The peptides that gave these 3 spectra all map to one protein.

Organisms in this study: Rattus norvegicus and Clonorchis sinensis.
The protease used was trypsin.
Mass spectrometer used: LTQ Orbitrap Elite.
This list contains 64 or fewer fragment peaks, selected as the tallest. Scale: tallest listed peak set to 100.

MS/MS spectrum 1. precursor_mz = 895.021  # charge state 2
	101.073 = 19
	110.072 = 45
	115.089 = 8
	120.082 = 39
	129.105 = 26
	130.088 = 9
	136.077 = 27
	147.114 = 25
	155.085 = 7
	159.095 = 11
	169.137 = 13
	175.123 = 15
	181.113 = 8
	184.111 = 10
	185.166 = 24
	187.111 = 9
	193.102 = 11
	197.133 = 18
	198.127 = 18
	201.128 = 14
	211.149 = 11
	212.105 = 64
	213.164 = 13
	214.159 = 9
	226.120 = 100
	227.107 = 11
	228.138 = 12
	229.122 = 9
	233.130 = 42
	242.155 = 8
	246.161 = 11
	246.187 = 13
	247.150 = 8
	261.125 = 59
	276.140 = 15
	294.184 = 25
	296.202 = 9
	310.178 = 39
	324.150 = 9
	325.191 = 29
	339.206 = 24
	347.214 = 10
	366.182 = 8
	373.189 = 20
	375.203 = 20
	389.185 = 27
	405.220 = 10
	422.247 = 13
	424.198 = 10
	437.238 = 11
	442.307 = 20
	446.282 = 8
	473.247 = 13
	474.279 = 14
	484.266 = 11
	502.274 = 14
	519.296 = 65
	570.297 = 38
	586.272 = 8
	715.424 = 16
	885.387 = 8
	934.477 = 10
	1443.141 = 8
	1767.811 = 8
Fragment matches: y1 +K 147.114 | y2 +F 294.184 | y3 +Q 422.247 | y4 +P 519.296 | y6 +PV 715.424 | b2 +YP 261.125 | b3 +Q 389.185 | b4 +I 502.274 | y1-H2O 129.105 | y1-NH3 130.088 | y3-NH3 405.220 | b4-H2O 484.266 | a2 233.130 | a4 474.279 | int(VGA) 228.138 | int(GAF) 276.140 | int(VVP) 296.202 | int(VPQ) 325.191 | int(PQI) 339.206 | int(PQF) 373.189 | int(VGAF) 375.203 | immonium Q 101.073 | immonium F 120.082 | immonium Y 136.077
Suggested sequence: YPQIVGAFVVPVPQFK (confidence 99%)

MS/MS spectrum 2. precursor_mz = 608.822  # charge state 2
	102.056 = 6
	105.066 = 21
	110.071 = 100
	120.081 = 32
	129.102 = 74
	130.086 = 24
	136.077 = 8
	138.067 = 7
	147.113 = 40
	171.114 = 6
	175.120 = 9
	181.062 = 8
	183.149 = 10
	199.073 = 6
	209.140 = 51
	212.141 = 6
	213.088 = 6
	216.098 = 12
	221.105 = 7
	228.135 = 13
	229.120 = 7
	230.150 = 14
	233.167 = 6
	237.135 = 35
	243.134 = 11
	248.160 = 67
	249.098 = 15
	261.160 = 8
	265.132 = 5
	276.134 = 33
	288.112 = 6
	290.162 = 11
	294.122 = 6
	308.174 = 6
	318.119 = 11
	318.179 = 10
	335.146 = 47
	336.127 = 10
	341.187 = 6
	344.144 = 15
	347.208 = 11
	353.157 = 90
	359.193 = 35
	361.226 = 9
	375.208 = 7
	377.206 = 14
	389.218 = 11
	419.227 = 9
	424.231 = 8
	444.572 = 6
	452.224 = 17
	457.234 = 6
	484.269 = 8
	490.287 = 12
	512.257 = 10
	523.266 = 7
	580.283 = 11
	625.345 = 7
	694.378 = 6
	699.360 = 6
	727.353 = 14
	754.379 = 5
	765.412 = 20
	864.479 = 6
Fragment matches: y1 +K 147.113 | y2 +T 248.160 | y3 +E 377.206 | y4 +L 490.287 | y6 +GF 694.378 | y7 +A 765.412 | y8 +V 864.479 | b2 +SQ 216.098 | b3 +H 353.157 | b4 +V 452.224 | b5 +A 523.266 | b6 +G 580.283 | b7 +F 727.353 | y1-H2O 129.102 | y1-NH3 130.086 | y2-H2O 230.150 | y3-H2O 359.193 | y8-NH3^2 424.231 | b2-NH3 199.073 | b3-H2O 335.146 | b3-NH3 336.127 | a7 699.360 | int(VA) 171.114 | int(HV-CO) 209.140 | int(VAG) 228.135 | int(HV) 237.135 | int(LE) 243.134 | int(FL) 261.160 | int(AGF) 276.134 | int(HVA) 308.174 | int(GFL) 318.179 | int(AGFL) 389.218 | immonium E 102.056 | immonium H 110.071 | immonium F 120.081
Suggested sequence: SQHVAGFLETK (confidence 99%)

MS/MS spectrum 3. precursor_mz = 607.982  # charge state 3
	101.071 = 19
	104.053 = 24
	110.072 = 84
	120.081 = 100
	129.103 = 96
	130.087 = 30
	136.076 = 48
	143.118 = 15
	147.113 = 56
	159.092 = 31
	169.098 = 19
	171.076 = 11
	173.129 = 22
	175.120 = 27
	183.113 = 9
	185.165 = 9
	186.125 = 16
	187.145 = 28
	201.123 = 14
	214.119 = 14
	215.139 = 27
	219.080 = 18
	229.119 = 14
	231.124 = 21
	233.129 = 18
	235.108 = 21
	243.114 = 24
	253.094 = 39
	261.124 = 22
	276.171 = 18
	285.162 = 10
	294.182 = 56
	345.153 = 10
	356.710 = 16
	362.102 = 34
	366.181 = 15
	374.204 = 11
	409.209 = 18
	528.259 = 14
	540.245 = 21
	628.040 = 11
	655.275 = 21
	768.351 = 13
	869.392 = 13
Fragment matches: y1 +K 147.113 | y2 +F 294.182 | y3 +D 409.209 | y4 +M 540.245 | y5 +D 655.275 | y6 +L 768.351 | b2 +FK 276.171 | b4 +HD 528.259 | y1-H2O 129.103 | y1-NH3 130.087 | int(VT-CO) 173.129 | int(VT-H2O) 183.113 | int(VN-CO) 186.125 | int(TL-CO) 187.145 | int(VT) 201.123 | int(VN) 214.119 | int(TL) 215.139 | int(DL) 229.119 | int(HD) 253.094 | int(DMD) 362.102 | immonium M 104.053 | immonium H 110.072 | immonium F 120.081
Suggested sequence: FKHDLVNVTLDMDFK (confidence 99%)

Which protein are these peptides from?
Voltage-dependent anion channel protein 2 (CLF_102045, H2KPI5, Clonorchis sinensis).

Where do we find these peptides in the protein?
SQHVAGFLETK (49-59), FKHDLVNVTLDMDFK (115-129), YPQIVGAFVVPVPQFK (132-147).

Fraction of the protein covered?
Of the 303 residues in the protein, the peptides cover 42, or 14%.